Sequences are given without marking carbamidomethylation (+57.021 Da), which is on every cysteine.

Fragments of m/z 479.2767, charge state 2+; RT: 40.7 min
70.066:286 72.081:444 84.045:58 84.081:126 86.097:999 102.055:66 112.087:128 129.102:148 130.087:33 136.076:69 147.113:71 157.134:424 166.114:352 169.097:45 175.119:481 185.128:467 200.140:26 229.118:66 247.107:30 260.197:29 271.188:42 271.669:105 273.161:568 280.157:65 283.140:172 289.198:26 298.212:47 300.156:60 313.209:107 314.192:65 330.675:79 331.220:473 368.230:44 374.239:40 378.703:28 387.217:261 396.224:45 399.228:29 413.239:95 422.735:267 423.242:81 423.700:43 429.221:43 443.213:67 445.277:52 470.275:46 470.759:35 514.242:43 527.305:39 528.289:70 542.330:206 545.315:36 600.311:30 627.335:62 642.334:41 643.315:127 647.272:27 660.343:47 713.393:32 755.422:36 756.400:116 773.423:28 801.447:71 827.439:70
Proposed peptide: LALDVDRR
Certainty: confident
Chemical formula: C40H72N14O13
Share of listed intensity explained: 70%
Organism: Segatella baroniae
Order not fixed by the main ion series: V5-D6
Fragment matches:
70.066 286 none
72.081 444 immonium V
84.045 58 none
84.081 126 none
86.097 999 immonium L/I
102.055 66 none
112.087 128 immonium R-NH3
129.102 148 none
130.087 33 none
136.076 69 none
147.113 71 none
157.134 424 a2
166.114 352 none
169.097 45 none
175.119 481 y1
185.128 467 b2
200.140 26 none
229.118 66 internal LD
247.107 30 none
260.197 29 none
271.188 42 none
271.669 105 none
273.161 568 y4 2+
280.157 65 none
283.140 172 none
289.198 26 none
298.212 47 b3
300.156 60 internal ALD
313.209 107 y2-H2O
314.192 65 y2-NH3
330.675 79 y5 2+
331.220 473 y2
368.230 44 none
374.239 40 none
378.703 28 y6-NH3 2+
387.217 261 y6 2+
396.224 45 none
399.228 29 none
413.239 95 b4
422.735 267 y7 2+
423.242 81 none
423.700 43 none
429.221 43 y3-NH3
443.213 67 internal LDVD
445.277 52 none
470.275 46 precursor-H2O 2+
470.759 35 precursor-NH3 2+
514.242 43 none
527.305 39 y4-H2O
528.289 70 y4-NH3
542.330 206 none
545.315 36 y4
600.311 30 none
627.335 62 b6
642.334 41 y5-H2O
643.315 127 y5-NH3
647.272 27 none
660.343 47 y5
713.393 32 none
755.422 36 y6-H2O
756.400 116 y6-NH3
773.423 28 y6
801.447 71 none
827.439 70 y7-NH3

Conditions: Biological source: Segatella baroniae B14. Sample conditions: strain: B14; material: cells; medium: M2-B. Digestion of the proteins employed trypsin. Spectra were recorded on Q Exactive HF using HCD fragmentation.